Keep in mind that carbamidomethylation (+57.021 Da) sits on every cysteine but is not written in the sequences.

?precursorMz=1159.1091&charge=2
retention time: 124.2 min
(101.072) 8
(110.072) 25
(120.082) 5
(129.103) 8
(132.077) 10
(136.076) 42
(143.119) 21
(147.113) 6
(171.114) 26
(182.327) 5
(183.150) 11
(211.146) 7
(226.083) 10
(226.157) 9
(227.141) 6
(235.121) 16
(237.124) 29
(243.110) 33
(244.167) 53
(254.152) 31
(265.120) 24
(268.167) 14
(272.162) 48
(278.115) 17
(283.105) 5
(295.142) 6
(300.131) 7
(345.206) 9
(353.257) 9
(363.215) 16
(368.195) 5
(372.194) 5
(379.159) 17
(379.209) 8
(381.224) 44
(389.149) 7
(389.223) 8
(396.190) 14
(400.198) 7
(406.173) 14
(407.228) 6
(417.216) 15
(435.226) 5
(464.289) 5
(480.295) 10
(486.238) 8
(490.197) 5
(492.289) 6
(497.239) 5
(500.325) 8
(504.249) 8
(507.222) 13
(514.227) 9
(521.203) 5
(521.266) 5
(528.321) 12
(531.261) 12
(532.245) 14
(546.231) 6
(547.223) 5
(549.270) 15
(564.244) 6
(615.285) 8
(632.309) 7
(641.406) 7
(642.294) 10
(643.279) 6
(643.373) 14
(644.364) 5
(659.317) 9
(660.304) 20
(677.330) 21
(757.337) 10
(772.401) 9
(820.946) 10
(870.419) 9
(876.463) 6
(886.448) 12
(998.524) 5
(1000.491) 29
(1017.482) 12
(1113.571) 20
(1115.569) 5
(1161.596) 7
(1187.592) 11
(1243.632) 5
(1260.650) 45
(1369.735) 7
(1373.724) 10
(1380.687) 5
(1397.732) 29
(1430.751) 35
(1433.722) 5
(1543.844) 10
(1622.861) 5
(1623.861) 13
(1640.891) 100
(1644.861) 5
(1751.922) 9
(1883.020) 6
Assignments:
147.113 → y1
244.167 → y2
381.224 → y3
480.295 → y4
772.401 → y6
886.448 → y7
1000.491 → y8
1113.571 → y9
1260.650 → y10
1373.724 → y11
1430.751 → y12
1543.844 → y13
1640.891 → y14
820.946 → y14++
171.114 → b2
272.162 → b3
435.226 → b4
549.270 → b5
677.330 → b6
129.103 → y1-H2O
226.157 → y2-H2O
227.141 → y2-NH3
363.215 → y3-H2O
1623.861 → y14-NH3
1751.922 → y15-NH3
876.463 → y15-NH3++
254.152 → b3-H2O
417.216 → b4-H2O
531.261 → b5-H2O
532.245 → b5-NH3
659.317 → b6-H2O
660.304 → b6-NH3
143.119 → a2
407.228 → a4
183.150 → PL-CO internal
211.146 → PL internal
235.121 → HP internal
237.124 → TY-CO internal
243.110 → NQ internal
265.120 → TY internal
268.167 → PLG internal
278.115 → YN internal
400.198 → YVH internal
406.173 → YNQ internal
507.222 → TYNQ internal
521.203 → NNEY internal
528.321 → PLGLF internal
641.406 → PLGLFI internal
101.072 → immonium Q
110.072 → immonium H
120.082 → immonium F
136.076 → immonium Y
Sequence: GITYNQPLGLFINNEYVHPK (high)
Elemental formula: C108H161N27O30; Calculated monoisotopic mass: 2316.1903 Da; Protein's organism: Candida albicans; Order not shown by the fragments: G1-I2, E15-Y16

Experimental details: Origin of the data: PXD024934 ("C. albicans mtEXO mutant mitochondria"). Source organism: Candida albicans. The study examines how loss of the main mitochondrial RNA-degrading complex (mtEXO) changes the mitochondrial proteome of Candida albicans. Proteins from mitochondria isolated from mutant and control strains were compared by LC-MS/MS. Conditions of this sample: material: isolated mitochondria; extract: FASP trypsin digest. The protein sample was treated with trypsin for digestion. The peptide ions were fragmented by HCD; the mass spectrometer was LTQ Orbitrap Elite.